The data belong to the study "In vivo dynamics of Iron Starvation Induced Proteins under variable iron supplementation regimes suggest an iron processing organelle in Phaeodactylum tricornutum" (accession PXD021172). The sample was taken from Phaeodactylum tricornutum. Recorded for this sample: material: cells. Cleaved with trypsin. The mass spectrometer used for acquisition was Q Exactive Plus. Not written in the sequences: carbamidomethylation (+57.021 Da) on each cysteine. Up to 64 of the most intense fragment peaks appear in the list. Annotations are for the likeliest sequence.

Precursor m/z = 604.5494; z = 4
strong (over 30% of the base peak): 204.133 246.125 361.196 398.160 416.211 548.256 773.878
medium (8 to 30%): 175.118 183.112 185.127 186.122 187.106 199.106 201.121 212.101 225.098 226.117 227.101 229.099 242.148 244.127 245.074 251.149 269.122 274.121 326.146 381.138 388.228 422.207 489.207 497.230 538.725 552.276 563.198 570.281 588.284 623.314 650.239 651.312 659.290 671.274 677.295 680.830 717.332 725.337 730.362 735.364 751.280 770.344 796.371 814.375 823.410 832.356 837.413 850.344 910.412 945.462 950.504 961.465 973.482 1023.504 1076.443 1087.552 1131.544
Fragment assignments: {"y(2) +GK": 204.13, "y(4) +PD": 416.21, "y(8)": 837.41, "y(9) +L": 950.50, "y(10) +H": 1087.55, "y(12)^2+ +GT": 623.31, "y(13)^2+ +D": 680.83, "y(14)^2+ +V": 730.36, "y(15)^2+ +S": 773.88, "y(16)^2+ +V": 823.41, "b(2) +CL": 274.12, "b(6)": 671.27, "b(7) +V": 770.34, "y(2)-18": 186.12, "y(2)-17": 187.11, "a(2)": 246.13, "internal PNG": 269.12, "internal PNGE": 398.16, "internal PNGEV": 497.23}
Shortlist:
#1 CLPNGEVVSVDGTHLGHNLPDGK | 99%
Modified residues: only the fixed ones
Explained intensity: 44%
Bond coverage: 12 of 22
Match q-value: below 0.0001
Protein's organism: Phaeodactylum tricornutum
Precursor neutral mass: 2414.168 Da